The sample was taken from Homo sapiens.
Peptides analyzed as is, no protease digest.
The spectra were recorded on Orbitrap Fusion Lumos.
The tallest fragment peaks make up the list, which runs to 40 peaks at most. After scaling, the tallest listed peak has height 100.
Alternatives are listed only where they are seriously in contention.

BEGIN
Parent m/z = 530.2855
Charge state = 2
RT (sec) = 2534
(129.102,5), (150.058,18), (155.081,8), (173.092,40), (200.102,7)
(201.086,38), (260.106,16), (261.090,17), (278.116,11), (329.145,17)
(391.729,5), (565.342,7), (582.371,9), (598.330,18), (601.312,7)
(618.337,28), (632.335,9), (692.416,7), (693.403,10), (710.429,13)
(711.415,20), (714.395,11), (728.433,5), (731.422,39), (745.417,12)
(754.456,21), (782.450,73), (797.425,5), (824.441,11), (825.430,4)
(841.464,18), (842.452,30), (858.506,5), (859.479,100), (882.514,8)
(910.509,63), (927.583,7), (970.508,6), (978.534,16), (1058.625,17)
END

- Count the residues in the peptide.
  A total of 9 residues.

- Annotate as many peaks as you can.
  y1 +M 150.058 | y2 +Q 278.116 | y5 +RLA 618.337 | y6 +I 731.422 | y7 +Q 859.479 | b2 +AE 201.086 | b3 +Q 329.145 | b5 +IR 598.330 | b6 +L 711.415 | b7 +A 782.450 | b7++ 391.729 | b8 +Q 910.509 | y2-H2O 260.106 | y2-NH3 261.090 | y5-NH3 601.312 | y6-NH3 714.395 | y7-NH3 842.452 | y8-H2O 970.508 | b6-H2O 693.403 | a2 173.092 | a7 754.456 | a8 882.514 | internal-AQ 200.102

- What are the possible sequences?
  AEQIRLAQM
Confidence in the match: secure
Other candidates: none